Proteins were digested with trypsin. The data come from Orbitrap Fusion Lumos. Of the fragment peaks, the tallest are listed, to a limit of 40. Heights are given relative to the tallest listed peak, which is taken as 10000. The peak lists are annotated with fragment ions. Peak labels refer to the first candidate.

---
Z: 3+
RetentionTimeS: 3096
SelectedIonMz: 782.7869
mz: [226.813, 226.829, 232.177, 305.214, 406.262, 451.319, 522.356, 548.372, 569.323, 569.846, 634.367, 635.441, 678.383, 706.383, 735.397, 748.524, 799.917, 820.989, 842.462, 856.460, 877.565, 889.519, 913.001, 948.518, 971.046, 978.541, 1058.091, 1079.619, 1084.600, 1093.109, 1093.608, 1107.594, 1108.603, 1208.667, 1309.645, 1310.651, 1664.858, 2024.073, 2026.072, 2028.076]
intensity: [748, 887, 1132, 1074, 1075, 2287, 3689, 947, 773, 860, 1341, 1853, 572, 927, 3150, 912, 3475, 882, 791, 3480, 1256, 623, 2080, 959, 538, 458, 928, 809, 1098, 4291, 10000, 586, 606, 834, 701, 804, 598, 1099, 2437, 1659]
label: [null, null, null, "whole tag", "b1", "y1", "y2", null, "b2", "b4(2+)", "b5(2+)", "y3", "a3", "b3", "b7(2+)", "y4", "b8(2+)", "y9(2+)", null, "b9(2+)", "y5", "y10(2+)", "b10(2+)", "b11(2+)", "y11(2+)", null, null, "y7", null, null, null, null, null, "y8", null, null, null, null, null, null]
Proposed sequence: [+304.2071]-TYHK[+304.2071]ESDELIAK[+304.2071] (99%)
Mass error: -1.0 ppm; Matched intensity: 53%